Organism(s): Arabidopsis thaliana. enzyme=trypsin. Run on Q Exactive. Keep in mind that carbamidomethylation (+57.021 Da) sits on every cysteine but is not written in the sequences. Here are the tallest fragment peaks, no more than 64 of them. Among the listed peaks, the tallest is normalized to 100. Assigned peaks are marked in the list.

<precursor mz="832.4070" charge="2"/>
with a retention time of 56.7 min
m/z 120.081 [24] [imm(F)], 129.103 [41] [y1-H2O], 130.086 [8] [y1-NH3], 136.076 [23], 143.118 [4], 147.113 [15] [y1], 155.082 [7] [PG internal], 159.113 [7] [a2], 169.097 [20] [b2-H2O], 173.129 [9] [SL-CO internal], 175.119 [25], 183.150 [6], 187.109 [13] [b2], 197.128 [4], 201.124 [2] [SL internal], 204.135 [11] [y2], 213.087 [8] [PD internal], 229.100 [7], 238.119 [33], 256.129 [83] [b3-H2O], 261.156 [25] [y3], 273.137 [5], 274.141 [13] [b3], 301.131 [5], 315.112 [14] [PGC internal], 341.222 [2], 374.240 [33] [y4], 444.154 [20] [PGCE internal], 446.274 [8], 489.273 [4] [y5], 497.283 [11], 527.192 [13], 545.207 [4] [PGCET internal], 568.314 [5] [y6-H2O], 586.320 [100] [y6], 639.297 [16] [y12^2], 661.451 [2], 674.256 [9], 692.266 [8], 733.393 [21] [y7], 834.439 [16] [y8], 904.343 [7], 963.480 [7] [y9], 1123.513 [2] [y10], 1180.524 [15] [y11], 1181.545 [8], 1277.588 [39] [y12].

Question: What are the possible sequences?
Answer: VSSLPGCETFPDLGGK - very strong